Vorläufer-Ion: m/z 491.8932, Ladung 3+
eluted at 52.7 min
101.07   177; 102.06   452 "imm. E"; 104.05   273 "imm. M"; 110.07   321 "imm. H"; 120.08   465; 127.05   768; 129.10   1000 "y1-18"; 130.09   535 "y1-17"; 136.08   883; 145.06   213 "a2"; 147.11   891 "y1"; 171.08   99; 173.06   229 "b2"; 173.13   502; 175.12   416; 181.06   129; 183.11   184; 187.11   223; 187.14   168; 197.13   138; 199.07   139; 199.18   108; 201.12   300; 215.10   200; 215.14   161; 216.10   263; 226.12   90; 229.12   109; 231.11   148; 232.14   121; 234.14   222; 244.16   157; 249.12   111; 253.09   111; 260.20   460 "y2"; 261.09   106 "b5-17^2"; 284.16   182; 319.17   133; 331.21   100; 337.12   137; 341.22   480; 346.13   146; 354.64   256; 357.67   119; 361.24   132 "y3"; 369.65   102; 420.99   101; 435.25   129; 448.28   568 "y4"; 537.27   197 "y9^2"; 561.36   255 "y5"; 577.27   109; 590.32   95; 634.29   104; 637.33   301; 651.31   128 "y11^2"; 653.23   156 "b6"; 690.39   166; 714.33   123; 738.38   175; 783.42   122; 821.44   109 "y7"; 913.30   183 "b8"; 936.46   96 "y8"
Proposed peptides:
1. GDNNHDMELSTLK (confidence 0.99)
PTMs: none; Molecular formula: C59H96N18O24S; Calculated monoisotopic mass: 1472.6566 Da; From protein: Spermatogenesis-associated protein 7 (SPATA7, Q9P0W8); Taxon: Homo sapiens; Order not shown by the fragments: G1-D2, M7-E8

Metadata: The sample was taken from Homo sapiens. Sample details: material: ejaculated spermatozoa. The protein sample was treated with trypsin for digestion. Fragment ions were generated by HCD.